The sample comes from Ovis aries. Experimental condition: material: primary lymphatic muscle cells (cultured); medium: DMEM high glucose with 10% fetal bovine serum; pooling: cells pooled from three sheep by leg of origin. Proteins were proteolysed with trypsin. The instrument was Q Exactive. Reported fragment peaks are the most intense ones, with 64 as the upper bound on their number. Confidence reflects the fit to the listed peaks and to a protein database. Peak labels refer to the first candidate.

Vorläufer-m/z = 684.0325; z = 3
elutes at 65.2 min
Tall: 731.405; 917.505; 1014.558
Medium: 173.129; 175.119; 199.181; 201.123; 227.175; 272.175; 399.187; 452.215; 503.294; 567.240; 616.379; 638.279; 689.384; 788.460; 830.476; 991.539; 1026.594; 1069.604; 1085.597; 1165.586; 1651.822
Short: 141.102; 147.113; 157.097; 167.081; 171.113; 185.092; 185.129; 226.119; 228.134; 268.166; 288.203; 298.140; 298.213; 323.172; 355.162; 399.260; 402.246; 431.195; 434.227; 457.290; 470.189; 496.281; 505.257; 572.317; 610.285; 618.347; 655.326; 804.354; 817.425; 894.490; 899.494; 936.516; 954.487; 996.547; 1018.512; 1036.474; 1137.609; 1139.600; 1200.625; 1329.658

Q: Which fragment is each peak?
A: 1014.558 -> y9 | 731.405 -> y6 | 917.505 -> y8 | 616.379 -> y5 | 567.240 -> internal-PPQED | 1651.822 -> y15 | 830.476 -> y7 | 199.181 -> a2 | 503.294 -> y4 | 227.175 -> b2 | 638.279 -> internal-PPQEDA | 175.119 -> y1 | 1085.597 -> y10 | 452.215 -> internal-PPQE | 399.187 -> internal-PSVD | 185.092 -> internal-PS | 298.213 -> b3 | 226.119 -> internal-PQ | 1329.658 -> y12 | 228.134 -> internal-NI | 323.172 -> internal-PPQ | 996.547 -> y9-18 | 167.081 -> internal-PS-18 | 157.097 -> internal-PS-28 | 899.494 -> y8-18 | 1018.512 -> b10-18 | 470.189 -> internal-PQED | 288.203 -> y2 | 399.260 -> b4 | 1200.625 -> y11 | 402.246 -> y3 | 185.129 -> internal-LA | 355.162 -> internal-PQE

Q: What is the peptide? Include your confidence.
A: ILATPPQEDAPSVDITNIR
Assignment confidence: confident

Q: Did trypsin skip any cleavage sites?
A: No missed sites.

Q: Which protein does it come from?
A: Transketolase (JEQ12_008381, A0A6P3EPF2), residues 284 to 302 (not unique: other genes encoding it, 1).

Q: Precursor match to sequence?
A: The calculated m/z comes out at 684.0320, for an error of +0.7 ppm.

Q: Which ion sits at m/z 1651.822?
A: At m/z 1651.822: y15, corresponding to the last 15 residues (PPQEDAPSVDITNIR), charge 1+.